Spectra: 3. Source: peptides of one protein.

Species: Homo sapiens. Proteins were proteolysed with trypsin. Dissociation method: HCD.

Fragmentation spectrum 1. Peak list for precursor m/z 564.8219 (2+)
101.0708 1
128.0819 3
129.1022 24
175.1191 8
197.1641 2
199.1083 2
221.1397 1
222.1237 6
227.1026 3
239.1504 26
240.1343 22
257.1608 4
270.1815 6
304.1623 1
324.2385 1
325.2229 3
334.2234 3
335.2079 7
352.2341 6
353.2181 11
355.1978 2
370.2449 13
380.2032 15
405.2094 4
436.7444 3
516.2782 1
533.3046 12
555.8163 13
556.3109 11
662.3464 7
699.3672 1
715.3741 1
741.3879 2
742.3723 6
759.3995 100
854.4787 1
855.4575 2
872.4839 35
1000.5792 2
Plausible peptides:
- QKLPEKTER	99%
Peak identities:
101.0708 1 a1
128.0819 3 n/a
129.1022 24 n/a
175.1191 8 y1
197.1641 2 n/a
199.1083 2 internal PE-CO
221.1397 1 n/a
222.1237 6 n/a
227.1026 3 internal PE
239.1504 26 b2-H2O
240.1343 22 b2-NH3
257.1608 4 b2
270.1815 6 n/a
304.1623 1 y2
324.2385 1 n/a
325.2229 3 n/a
334.2234 3 n/a
335.2079 7 n/a
352.2341 6 b3-H2O
353.2181 11 b3-NH3
355.1978 2 internal PEK
370.2449 13 b3
380.2032 15 y6 2+
405.2094 4 y3
436.7444 3 y7 2+
516.2782 1 y4-NH3
533.3046 12 y4
555.8163 13 precursor-H2O 2+
556.3109 11 precursor-NH3 2+
662.3464 7 y5
699.3672 1 n/a
715.3741 1 n/a
741.3879 2 y6-H2O
742.3723 6 y6-NH3
759.3995 100 y6
854.4787 1 y7-H2O
855.4575 2 y7-NH3
872.4839 35 y7
1000.5792 2 y8

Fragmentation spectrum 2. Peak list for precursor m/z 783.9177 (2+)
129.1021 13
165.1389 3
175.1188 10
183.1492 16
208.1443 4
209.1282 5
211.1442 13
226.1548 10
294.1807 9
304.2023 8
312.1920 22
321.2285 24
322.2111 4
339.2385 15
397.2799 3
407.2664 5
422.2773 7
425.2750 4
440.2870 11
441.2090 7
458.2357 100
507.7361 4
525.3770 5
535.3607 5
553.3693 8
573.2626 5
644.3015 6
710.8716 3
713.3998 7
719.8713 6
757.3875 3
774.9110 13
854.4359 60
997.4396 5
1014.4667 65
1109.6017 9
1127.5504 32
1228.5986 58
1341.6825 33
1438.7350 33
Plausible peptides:
- KPLTIC[Carbamidomethyl]PIADGPER	99%
Peak identities:
129.1021 13 n/a
165.1389 3 n/a
175.1188 10 y1
183.1492 16 internal PL-CO
208.1443 4 b2-H2O
209.1282 5 b2-NH3
211.1442 13 internal PL
226.1548 10 b2
294.1807 9 internal PLT-H2O
304.2023 8 n/a
312.1920 22 internal PLT
321.2285 24 b3-H2O
322.2111 4 b3-NH3
339.2385 15 b3
397.2799 3 n/a
407.2664 5 n/a
422.2773 7 b4-H2O
425.2750 4 internal PLTI
440.2870 11 b4
441.2090 7 y4-NH3
458.2357 100 y4
507.7361 4 y9 2+
525.3770 5 a5
535.3607 5 b5-H2O
553.3693 8 b5
573.2626 5 y5
644.3015 6 y6
710.8716 3 y13-H2O 2+
713.3998 7 b6
719.8713 6 y13 2+
757.3875 3 y7
774.9110 13 precursor-H2O 2+
854.4359 60 y8
997.4396 5 y9-NH3
1014.4667 65 y9
1109.6017 9 b10
1127.5504 32 y10
1228.5986 58 y11
1341.6825 33 y12
1438.7350 33 y13

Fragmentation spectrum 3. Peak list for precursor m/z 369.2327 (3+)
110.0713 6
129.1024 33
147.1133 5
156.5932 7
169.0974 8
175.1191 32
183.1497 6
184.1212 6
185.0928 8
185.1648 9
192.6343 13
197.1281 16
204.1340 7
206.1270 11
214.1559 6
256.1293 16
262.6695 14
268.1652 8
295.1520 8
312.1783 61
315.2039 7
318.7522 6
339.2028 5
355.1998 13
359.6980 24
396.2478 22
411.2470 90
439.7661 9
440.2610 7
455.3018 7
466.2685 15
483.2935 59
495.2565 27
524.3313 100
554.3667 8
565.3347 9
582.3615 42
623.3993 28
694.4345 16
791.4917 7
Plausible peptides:
- KVSPAVLVHR	99%
Peak identities:
110.0713 6 imm(H)
129.1024 33 n/a
147.1133 5 n/a
156.5932 7 y2 2+
169.0974 8 internal PA
175.1191 32 y1
183.1497 6 n/a
184.1212 6 n/a
185.0928 8 internal SP
185.1648 9 n/a
192.6343 13 n/a
197.1281 16 n/a
204.1340 7 n/a
206.1270 11 y3 2+
214.1559 6 n/a
256.1293 16 internal SPA
262.6695 14 y4 2+
268.1652 8 internal PAV
295.1520 8 y2-NH3
312.1783 61 y2
315.2039 7 b3
318.7522 6 n/a
339.2028 5 n/a
355.1998 13 internal VSPA
359.6980 24 n/a
396.2478 22 y7 2+
411.2470 90 y3
439.7661 9 y8 2+
440.2610 7 n/a
455.3018 7 a5
466.2685 15 b5-NH3
483.2935 59 b5
495.2565 27 n/a
524.3313 100 y4
554.3667 8 a6
565.3347 9 b6-NH3
582.3615 42 b6
623.3993 28 y5
694.4345 16 y6
791.4917 7 y7

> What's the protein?
Butyrophilin subfamily 1 member A1 (BTN1A1, Q13410).

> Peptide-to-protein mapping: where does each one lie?
KVSPAVLVHR (69-78), QKLPEKTER (332-340), KPLTICPIADGPER (468-481).

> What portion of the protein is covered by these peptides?
Sequence coverage is 6% (33 of 526 residues).